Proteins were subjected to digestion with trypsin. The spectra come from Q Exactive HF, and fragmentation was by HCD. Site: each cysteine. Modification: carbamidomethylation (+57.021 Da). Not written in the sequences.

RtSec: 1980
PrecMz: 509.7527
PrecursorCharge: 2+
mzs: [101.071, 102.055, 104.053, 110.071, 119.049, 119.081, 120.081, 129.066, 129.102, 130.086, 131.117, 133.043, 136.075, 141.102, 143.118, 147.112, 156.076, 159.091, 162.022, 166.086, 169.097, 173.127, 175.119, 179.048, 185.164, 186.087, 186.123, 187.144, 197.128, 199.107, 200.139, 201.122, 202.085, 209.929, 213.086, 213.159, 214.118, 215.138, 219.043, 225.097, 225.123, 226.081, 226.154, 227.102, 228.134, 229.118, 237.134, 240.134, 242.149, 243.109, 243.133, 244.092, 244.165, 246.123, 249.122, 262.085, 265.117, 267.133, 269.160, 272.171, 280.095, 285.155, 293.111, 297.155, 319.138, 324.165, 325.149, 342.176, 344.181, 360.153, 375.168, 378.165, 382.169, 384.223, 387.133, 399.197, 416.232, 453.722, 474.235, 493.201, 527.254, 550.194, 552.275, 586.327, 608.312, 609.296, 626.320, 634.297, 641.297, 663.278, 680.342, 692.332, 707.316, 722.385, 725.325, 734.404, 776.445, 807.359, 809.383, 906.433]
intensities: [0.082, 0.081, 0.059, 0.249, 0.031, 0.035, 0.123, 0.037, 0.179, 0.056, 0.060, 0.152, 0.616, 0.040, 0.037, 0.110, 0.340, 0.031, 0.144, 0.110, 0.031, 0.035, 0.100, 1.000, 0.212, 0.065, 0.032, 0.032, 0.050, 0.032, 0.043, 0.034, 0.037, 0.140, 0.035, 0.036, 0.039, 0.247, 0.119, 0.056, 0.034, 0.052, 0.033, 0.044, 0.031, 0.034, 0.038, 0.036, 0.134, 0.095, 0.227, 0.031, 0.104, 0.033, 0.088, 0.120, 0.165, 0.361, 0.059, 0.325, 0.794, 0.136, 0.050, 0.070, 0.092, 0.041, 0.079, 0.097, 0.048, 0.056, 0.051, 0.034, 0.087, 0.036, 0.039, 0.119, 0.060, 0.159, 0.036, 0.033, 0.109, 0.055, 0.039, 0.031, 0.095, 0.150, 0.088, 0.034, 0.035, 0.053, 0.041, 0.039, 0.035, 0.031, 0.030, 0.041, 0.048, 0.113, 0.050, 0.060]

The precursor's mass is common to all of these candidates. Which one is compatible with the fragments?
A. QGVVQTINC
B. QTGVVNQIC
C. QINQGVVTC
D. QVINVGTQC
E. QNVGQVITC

E - QNVGQVITC.

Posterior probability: 99%
Fragment assignments:
a_1: 101.071
Imm-C(cam): 133.043
y_1: 179.048
b_2-H2O: 225.097
b_2-NH3: 226.081
b_2: 243.109
y_2-H2O: 262.085
y_2: 280.095
internal-VGQ: 285.155
b_3-H2O: 324.165
b_3-NH3: 325.149
b_3: 342.176
y_3-H2O: 375.168
b_4-NH3: 382.169
internal-VGQV: 384.223
b_4: 399.197
y_4-H2O: 474.235
b_5: 527.254
b_6-H2O: 608.312
b_6-NH3: 609.296
b_6: 626.320
b_7-NH3: 722.385